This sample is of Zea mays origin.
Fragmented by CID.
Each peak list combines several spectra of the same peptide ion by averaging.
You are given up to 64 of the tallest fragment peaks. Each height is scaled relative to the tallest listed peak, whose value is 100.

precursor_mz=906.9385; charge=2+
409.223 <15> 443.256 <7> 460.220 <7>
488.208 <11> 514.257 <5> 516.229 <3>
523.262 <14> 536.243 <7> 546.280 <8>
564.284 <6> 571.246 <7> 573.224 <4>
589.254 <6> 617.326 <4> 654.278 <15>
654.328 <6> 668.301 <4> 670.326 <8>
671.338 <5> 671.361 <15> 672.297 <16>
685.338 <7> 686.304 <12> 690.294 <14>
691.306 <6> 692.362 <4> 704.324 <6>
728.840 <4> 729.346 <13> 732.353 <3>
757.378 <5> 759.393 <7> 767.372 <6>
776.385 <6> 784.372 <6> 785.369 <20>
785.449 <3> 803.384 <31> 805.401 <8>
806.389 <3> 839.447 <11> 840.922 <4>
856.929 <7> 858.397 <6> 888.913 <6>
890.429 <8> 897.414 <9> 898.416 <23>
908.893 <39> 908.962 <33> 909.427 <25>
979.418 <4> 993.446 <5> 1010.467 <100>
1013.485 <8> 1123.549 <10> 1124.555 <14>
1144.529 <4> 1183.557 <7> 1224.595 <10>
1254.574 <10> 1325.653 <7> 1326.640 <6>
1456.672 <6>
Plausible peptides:
- VGEAMTTLPENFNPHR	0.99
Molecular formula: C78H121N23O25S
Theoretical neutral mass: 1811.8625 Da
Fragment matches: 1010.47 = y8; 803.38 = b8; 898.42 = p-NH3++; 785.37 = b8-H2O; 672.30 = b7-H2O; 409.22 = y3; 523.26 = y4; 1124.56 = y9 iso1; 690.29 = b7; 488.21 = b5; 1123.55 = y9; 1224.60 = y10; 670.33 = y5; 1325.65 = y11; 460.22 = a5; 571.25 = b6-H2O; 589.25 = b6; 784.37 = y6; 654.33 = y11-H2O++; 1326.64 = y11 iso1; 691.31 = b7 iso1; 1456.67 = y12; 671.34 = y5 iso1; 993.45 = y8-NH3; 728.84 = y12++